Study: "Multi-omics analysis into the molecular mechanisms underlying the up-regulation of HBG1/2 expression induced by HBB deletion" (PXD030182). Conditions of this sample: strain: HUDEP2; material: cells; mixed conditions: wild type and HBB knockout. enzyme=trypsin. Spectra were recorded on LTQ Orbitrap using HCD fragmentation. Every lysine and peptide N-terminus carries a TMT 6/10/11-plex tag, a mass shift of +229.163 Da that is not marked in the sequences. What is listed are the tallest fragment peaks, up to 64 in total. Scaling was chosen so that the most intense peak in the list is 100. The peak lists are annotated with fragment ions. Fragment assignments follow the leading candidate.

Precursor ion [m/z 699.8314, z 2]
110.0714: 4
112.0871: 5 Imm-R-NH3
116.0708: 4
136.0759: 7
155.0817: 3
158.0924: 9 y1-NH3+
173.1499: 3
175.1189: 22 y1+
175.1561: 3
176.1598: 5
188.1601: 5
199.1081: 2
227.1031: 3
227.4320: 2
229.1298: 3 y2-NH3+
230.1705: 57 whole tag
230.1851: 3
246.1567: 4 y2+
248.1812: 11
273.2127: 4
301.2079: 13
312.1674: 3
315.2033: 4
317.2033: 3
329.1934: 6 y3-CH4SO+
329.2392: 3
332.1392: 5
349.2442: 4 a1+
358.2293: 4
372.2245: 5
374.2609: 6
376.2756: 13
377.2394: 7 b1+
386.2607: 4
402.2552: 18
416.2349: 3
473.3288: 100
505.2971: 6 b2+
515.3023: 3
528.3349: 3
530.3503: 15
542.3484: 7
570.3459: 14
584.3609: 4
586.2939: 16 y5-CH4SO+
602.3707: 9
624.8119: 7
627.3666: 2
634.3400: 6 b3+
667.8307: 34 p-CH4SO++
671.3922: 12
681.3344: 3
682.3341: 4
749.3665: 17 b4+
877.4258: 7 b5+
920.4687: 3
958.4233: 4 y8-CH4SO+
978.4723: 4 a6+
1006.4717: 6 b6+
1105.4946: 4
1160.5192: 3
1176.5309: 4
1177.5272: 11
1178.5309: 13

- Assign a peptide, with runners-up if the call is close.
  FQEDQEM(ox)AR
Reliability: 99%

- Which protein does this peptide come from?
  Ribosome quality control complex subunit TCF25 (TCF25, Q9BQ70), residues 298 to 306.

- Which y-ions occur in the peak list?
  y1 and y2.

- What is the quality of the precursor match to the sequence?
  m/z calculated: 699.8297. Resulting error: +2.4 ppm.